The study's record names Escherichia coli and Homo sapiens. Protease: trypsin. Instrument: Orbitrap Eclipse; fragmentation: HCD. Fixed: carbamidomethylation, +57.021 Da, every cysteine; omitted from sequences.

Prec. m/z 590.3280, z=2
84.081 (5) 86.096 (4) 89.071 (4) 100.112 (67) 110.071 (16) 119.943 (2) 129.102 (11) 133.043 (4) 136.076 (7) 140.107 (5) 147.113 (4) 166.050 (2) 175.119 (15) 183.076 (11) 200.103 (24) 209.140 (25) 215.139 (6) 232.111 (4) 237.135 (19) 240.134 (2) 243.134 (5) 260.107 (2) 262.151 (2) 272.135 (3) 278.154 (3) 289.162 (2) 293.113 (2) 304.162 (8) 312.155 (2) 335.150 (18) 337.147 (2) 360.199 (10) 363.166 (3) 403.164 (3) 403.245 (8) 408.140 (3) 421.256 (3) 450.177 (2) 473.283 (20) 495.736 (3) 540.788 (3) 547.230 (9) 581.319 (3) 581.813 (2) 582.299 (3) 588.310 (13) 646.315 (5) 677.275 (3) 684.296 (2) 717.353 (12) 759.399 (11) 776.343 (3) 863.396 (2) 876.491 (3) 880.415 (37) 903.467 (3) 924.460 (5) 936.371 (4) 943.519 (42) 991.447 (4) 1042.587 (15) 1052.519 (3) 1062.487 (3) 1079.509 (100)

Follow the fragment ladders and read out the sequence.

The neutral mass is 1178.641 Da for the 2+ precursor at m/z 590.3280.

The y ladder begins at 19.018 (water plus a proton) and is read from the C-terminus:
y1 175.119: +156.101 = R
y2 304.162: +129.043 = E
y ion 646.315: +342.153 = a gap that this step does not resolve
y ion 759.399: +113.084 = L/I
y ion 943.519: +184.120 = a gap that could be A + L/I
y ion 1042.587: +99.068 = V
Gap between the last y ion and the whole peptide (MH+): 137.06 = H

The b ladder begins at 1.007 (a proton) and is read from the N-terminus:
b2 237.135: +236.128 = a gap that could be H + V
b ion 421.256: +184.121 = a gap that could be A + L/I
b ion 876.491: +455.235 = a gap that this step does not resolve
Remainder from the last b ion to MH+ minus water: 285.15 = a gap that could be E + R, or V + W

From these steps alone: HV[gap 184.121]L[gap 342.153]ER. I and L are not distinguished.

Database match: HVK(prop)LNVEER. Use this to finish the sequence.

Gap 184.121 -> K(prop) (184.121)
Gap 342.153 -> NVE (342.154)
Total: 1178.641 Da calculated, 1178.641 Da from the precursor.

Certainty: fairly confident, 90%
Peak labels: imm L/I = 86.096, imm H = 110.071, y1 = 175.119, a2 = 209.140, b2 = 237.135, y2 = 304.162, b3-H2O = 403.245, b3 = 421.256, p-H2O 2+ = 581.319, p-NH3 2+ = 581.813, y5 = 646.315, y6 = 759.399, b7 = 876.491, y7 = 943.519, y8 = 1042.587